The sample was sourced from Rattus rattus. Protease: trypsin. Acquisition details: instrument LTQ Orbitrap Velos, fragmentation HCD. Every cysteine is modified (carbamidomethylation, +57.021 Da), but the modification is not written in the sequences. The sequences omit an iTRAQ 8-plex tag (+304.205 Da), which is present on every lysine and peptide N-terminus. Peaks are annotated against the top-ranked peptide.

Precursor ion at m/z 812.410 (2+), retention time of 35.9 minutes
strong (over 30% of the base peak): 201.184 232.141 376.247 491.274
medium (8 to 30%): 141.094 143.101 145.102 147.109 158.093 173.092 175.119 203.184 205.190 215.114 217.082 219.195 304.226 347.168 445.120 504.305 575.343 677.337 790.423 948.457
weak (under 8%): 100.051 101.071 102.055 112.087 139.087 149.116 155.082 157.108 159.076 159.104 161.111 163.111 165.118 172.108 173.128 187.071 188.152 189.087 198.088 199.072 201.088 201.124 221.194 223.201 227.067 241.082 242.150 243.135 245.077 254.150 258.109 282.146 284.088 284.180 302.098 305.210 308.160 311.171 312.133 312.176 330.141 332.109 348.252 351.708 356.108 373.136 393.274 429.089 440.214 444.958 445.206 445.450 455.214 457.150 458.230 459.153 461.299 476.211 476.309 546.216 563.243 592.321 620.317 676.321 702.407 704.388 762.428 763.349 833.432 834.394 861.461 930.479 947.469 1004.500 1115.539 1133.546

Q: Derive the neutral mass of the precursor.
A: From (m/z − 1.00728) × 2 we get 1622.805 Da.

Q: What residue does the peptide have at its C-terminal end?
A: R, arginine.

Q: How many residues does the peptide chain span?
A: 13 residues in total.

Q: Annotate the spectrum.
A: y1 +R 175.119; y2 +G 232.141; y3 +D 347.168; y4 +E 476.211; y5 +S 563.243; y6 +L 676.321; y7 +S 763.349; y8 +A 834.394; y9 +L 947.469; y10 +G 1004.500; y11 +E 1133.546; b1 +A 376.247; b2 +D 491.274; b3 +E 620.317; b4 +G 677.337; b5 +L 790.423; b6 +A 861.461; y1-H2O 157.108; y1-NH3 158.093; y2-NH3 215.114; y3-NH3 330.141; y5-NH3 546.216; y11-H2O 1115.539; b7-H2O 930.479; a1 348.252; a3 592.321; a5 762.428; AS internal 159.076; SL-CO internal 173.128; EG internal 187.071; SE-CO internal 189.087; SE-H2O internal 199.072; SL internal 201.124; SE internal 217.082; DE-H2O internal 227.067; GLA internal 242.150; DE internal 245.077; DEG-H2O internal 284.088; DEG internal 302.098; SED internal 332.109; imm(E) 102.055; imm(R-NH3) 112.087; tag ion 305.210

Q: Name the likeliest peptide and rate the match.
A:
#1 ADEGLASLSEDGR: 99%

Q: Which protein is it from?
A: Gamma-secretase subunit APH-1 (Aph1a, A0ABK0KYA7, Rattus norvegicus), residues 97 to 109.

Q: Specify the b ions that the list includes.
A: b1, b2, b3, b4, b5 and b6.

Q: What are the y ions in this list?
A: y1, y2, y3, y4, y5, y6, y7, y8, y9, y10 and y11.